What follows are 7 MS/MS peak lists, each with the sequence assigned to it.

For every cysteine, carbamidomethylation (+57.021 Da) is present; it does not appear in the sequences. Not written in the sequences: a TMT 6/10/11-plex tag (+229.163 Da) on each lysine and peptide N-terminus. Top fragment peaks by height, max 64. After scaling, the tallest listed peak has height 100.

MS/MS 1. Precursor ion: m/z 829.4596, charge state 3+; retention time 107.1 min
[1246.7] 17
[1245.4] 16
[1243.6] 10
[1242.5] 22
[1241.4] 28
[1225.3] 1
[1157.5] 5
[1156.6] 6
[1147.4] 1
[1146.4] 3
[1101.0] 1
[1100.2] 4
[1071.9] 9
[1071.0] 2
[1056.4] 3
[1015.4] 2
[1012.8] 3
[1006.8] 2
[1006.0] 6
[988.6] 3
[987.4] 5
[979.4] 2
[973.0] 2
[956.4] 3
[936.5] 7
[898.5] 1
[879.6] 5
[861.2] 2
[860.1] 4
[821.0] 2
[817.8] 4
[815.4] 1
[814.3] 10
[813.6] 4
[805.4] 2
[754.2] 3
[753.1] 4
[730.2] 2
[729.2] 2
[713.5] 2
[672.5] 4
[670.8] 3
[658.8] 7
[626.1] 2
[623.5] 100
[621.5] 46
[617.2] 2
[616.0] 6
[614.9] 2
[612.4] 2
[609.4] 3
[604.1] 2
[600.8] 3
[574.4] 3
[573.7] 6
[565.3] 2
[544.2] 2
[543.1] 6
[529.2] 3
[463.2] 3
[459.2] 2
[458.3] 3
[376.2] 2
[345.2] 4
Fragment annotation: 345.2: y3 +GLR; 458.3: y4 +L; 529.2: y5 +A; 616.0: y6 +S; 729.2: y7 +L; 860.1: y8 +M; 1241.4: y12; 621.5: y12++; 670.8: y13++ +V; 543.1: b3 +VTL; 1146.4: b8; 1245.4: b9 +V; 623.5: b9++; 814.3: b13++; 979.4: b16++ +MLS; 1071.9: b18++ +AL; 1156.6: b20++ +GL; 617.2: y6 13C; 861.2: y8 13C; 1147.4: b8 13C; 1242.5: y12 13C
Match: VTLPNYDNVPGNLMLSALGLR (prob. 0.99)
Formula: C108[13C]4H185N28[15N]O32S; Intensity explained: 65%; Cleavages seen: 10 of 20; Order taken from the database: V1-L3, P4-N8, P10-L13, G19-L20

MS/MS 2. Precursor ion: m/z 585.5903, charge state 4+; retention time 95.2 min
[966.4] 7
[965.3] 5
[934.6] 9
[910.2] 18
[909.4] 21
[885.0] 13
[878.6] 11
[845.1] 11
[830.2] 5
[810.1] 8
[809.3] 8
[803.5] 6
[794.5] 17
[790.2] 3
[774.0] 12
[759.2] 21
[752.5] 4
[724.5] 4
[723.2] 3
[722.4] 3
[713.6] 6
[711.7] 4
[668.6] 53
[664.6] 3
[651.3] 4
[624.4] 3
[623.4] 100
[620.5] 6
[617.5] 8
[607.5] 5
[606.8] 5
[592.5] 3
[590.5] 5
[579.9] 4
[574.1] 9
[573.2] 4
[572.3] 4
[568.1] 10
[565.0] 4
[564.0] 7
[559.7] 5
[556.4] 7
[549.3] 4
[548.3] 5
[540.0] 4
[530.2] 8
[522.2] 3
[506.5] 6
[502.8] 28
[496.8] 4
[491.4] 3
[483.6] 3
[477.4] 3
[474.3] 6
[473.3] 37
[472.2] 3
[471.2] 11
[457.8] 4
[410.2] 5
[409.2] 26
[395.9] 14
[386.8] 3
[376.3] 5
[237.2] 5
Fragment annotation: 409.2: y3 +PHR; 522.2: y4 +I; 722.4: y6 +AE; 759.2: y13++; 794.5: y14++ +A; 830.2: y15++ +A; 878.6: y16++ +P; 471.2: b2 +IQ; 752.5: b5 +IPA; 774.0: b12++; 809.3: b13++ +A; 845.1: b14++ +A; 909.4: b15++ +E; 556.4: a3; 410.2: y3 13C; 472.2: b2 13C
Match: IQIPAAPIREEVAAEIPHR (prob. 0.99)
Formula: C102[13C]4H176N29[15N]O29; Intensity explained: 26%; Cleavages seen: 10 of 18; Order taken from the database: I1-Q2, P7-V12, P17-R19

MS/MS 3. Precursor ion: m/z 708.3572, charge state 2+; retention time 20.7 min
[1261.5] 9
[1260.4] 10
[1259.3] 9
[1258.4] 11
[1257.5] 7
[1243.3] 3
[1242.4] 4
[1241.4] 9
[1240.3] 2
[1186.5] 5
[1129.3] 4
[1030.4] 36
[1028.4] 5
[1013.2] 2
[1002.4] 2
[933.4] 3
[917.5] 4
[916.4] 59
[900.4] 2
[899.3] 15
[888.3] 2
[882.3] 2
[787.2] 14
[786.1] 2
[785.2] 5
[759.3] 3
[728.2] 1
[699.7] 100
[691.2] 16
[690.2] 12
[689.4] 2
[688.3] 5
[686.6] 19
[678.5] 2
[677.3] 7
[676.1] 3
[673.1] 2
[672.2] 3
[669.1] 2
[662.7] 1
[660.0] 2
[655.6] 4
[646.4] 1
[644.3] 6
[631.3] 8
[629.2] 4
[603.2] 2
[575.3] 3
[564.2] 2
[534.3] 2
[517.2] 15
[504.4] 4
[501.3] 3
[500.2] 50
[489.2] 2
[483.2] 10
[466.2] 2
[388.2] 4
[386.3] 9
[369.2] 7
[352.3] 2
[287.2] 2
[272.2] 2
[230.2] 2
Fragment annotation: 386.3: y3 +PNR; 500.2: y4 +N; 629.2: y5 +E; 785.2: y7 +GV; 899.3: y8 +N; 1028.4: y9 +E; 1129.3: y10 +T; 287.2: b1 +G; 388.2: b2 +T; 517.2: b3 +E; 631.3: b4 +N; 688.3: b5 +G; 787.2: b6 +V; 916.4: b7 +E; 1030.4: b8 +N; 1241.4: b10 +PN; 369.2: y3-NH3; 483.2: y4-NH3; 882.3: y8-NH3; 489.2: a3; 603.2: a4; 759.3: a6; 888.3: a7; 699.7: p-H2O++; 501.3: y4 13C; 689.4: b5 13C; 786.1: y7 13C; 900.4: y8 13C; 917.5: b7 13C; 1242.4: b10 13C
Match: GTENGVENPNR (prob. 0.99)
Formula: C54[13C]4H95N18[15N]O22; Intensity explained: 70%; Cleavages seen: 9 of 10; Order taken from the database: P9-N10

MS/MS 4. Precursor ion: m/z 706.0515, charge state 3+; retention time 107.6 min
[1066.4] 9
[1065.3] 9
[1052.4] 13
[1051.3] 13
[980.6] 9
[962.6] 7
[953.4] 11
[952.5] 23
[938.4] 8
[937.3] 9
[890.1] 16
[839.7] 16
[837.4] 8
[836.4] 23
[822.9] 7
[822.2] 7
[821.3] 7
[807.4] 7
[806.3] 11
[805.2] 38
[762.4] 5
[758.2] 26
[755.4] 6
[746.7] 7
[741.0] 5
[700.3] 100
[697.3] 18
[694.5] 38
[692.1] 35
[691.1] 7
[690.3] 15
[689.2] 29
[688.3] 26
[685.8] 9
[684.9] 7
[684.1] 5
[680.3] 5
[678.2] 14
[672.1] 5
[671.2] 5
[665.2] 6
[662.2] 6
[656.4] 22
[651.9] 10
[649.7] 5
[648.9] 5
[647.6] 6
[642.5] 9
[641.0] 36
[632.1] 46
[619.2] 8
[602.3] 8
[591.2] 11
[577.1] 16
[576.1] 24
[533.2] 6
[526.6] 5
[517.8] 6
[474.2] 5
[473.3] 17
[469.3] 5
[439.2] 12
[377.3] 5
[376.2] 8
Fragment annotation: 439.2: y3 +TYR; 576.1: y4 +H; 689.2: y5 +L; 836.4: y6 +F; 937.3: y7 +T; 469.3: y7++; 1051.3: y8 +N; 656.4: y10++ +FL; 805.2: b5; 952.5: b6 +F; 1065.3: b7 +L; 533.2: b7++; 641.0: b9++ +NT; 839.7: b12++ +FLH; 890.1: b13++ +T; 671.2: y5-H2O; 700.3: p-H2O+++; 806.3: b5 13C; 837.4: y6 13C; 953.4: b6 13C
Match: FLSIDFLNTFLHTYR (prob. 0.99)
Formula: C99[13C]4H151N22[15N]O25; Intensity explained: 46%; Cleavages seen: 9 of 14; Order taken from the database: F1-D5, Y14-R15

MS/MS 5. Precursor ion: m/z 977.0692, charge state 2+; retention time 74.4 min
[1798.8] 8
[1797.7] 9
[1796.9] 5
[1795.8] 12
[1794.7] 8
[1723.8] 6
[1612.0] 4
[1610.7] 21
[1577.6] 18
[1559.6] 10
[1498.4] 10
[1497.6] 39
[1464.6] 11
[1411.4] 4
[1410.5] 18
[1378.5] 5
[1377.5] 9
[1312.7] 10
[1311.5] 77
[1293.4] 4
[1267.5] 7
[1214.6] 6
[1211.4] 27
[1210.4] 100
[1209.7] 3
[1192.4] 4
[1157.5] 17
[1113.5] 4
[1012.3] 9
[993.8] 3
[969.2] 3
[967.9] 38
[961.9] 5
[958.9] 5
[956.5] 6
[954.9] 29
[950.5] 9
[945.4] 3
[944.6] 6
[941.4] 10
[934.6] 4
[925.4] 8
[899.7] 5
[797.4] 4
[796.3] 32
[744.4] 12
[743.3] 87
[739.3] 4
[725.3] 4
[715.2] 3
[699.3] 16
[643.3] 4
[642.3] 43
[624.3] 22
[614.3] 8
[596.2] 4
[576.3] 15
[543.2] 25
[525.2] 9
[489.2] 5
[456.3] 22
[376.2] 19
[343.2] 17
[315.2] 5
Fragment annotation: 376.2: y1 +K; 489.2: y2 +I; 576.3: y3 +S; 739.3: y4 +Y; 796.3: y5 +G; 925.4: y6 +E; 1012.3: y7 +S; 1113.5: y8 +T; 1210.4: y9 +P; 1311.5: y10 +T; 1410.5: y11 +V; 1497.6: y12 +S; 1610.7: y13 +L; 343.2: b1 +L; 456.3: b2 +L; 543.2: b3 +S; 642.3: b4 +V; 743.3: b5 +T; 941.4: b7 +PT; 1157.5: b9 +SE; 1214.6: b10 +G; 1377.5: b11 +Y; 1464.6: b12 +S; 1577.6: b13 +I; 1192.4: y9-H2O; 1293.4: y10-H2O; 525.2: b3-H2O; 624.3: b4-H2O; 725.3: b5-H2O; 1559.6: b13-H2O; 315.2: a1; 614.3: a4; 715.2: a5; 967.9: p-H2O++; 643.3: b4 13C; 744.4: b5 13C; 797.4: y5 13C; 1211.4: y9 13C; 1312.7: y10 13C; 1378.5: b11 13C; 1411.4: y11 13C; 1498.4: y12 13C
Match: LLSVTPTSEGYSIK (prob. 0.99)
Formula: C83[13C]8H151N17[15N]2O27; Intensity explained: 83%; Cleavages seen: 13 of 13; Order taken from the database: none

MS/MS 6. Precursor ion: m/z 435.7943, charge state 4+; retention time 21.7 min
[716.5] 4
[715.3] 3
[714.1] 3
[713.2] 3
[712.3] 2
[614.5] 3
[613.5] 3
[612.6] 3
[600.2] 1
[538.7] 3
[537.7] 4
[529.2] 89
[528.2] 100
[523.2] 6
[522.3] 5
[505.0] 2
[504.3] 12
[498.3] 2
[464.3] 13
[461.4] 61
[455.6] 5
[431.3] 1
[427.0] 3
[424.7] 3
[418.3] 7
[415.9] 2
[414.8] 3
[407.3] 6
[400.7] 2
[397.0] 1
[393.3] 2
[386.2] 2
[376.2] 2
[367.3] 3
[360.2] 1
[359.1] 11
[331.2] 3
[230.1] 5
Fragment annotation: 464.3: y4++; 461.4: y6+++ +PK; 359.1: b1 +E; 504.3: b5++; 716.5: y2-NH3; 331.2: a1; 360.2: b1 13C
Match: EPKPPKK (prob. 0.99)
Formula: C70[13C]16H146N14[15N]4O18; Intensity explained: 27%; Cleavages seen: 3 of 6; Order taken from the database: P2-K3

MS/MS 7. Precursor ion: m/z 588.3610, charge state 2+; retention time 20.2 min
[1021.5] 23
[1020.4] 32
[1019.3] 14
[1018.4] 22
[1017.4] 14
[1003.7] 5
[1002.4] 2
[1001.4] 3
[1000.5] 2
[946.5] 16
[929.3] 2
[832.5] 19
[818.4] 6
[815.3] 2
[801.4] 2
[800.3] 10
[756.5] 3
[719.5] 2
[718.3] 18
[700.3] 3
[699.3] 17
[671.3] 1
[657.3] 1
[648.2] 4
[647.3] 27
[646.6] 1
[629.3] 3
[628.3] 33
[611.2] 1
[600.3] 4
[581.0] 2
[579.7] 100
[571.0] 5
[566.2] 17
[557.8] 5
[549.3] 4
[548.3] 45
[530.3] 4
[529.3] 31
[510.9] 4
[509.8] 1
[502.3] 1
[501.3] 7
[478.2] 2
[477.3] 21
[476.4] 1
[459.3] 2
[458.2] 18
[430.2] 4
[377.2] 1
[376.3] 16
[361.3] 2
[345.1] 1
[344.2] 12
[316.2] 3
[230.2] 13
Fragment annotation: 376.3: y1 +K; 477.3: y2 +T; 548.3: y3 +A; 647.3: y4 +V; 718.3: y5 +A; 832.5: y6 +N; 344.2: b1 +N; 458.2: b2 +N; 529.3: b3 +A; 628.3: b4 +V; 699.3: b5 +A; 800.3: b6 +T; 316.2: a1; 430.2: a2; 501.3: a3; 600.3: a4; 579.7: p-H2O++; 377.2: y1 13C; 478.2: y2 13C; 549.3: y3 13C; 648.2: y4 13C; 700.3: b5 13C; 719.5: y5 13C; 801.4: b6 13C
Match: NNAVATK (prob. 0.99)
Formula: C45[13C]8H92N12[15N]2O15; Intensity explained: 65%; Cleavages seen: 6 of 6; Order taken from the database: none

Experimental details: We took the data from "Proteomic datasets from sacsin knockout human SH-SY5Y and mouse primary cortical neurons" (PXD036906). Species of origin: Mus musculus. Digestion enzyme: trypsin. These are CID spectra. Fragment tolerance: 0.5 m/z.